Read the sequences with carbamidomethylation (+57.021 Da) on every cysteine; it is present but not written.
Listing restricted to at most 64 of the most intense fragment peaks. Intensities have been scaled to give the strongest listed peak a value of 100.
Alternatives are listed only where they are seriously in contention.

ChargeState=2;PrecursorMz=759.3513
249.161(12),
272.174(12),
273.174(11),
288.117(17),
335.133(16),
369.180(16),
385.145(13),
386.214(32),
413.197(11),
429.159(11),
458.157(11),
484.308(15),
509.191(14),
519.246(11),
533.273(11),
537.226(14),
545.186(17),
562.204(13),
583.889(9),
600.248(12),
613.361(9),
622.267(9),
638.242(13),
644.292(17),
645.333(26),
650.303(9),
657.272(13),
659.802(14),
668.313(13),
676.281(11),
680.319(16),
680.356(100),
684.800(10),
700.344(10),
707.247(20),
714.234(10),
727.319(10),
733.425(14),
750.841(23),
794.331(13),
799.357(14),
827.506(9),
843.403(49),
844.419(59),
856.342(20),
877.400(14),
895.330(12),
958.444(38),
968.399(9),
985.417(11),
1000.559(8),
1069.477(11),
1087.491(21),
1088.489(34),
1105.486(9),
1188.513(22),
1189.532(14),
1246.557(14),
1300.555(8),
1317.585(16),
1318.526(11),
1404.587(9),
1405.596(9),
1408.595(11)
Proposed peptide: ISETEDYFFNPR
Confidence: 99%
Not ruled out: nothing close
PTMs: none; Elemental formula: C69H96N16O23; Calculated monoisotopic mass: 1516.6834 Da; Intensity explained: 38%; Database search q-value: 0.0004; Protein match: WD repeat-containing protein 62 (Wdr62, Q3U3T8); Residues: 1104-1115; Species: Mus musculus; Residues the ladder does not order: P11-R12
Fragment ions: y2 (272.17) | y3 (386.21) | b4-18 (413.20) | internal-TEDY (509.19) | y4 (533.27) | b6-18 (657.27) | y5 (680.36) | p-17^2 (750.84) | y6 (843.40) | y7 (958.44) | b8 (985.42) | y8-18 (1069.48) | y8 (1087.49) | y9 (1188.51) | y10-17 (1300.56) | y10 (1317.59) | y11 (1404.59) | y11 M+1 (1405.60)

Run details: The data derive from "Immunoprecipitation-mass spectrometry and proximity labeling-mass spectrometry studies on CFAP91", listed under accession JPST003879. The sample was prepared from Mus musculus. Experimental condition: method: nanoLC-MS/MS, timsTOF Pro. Proteins were cut into peptides with trypsin.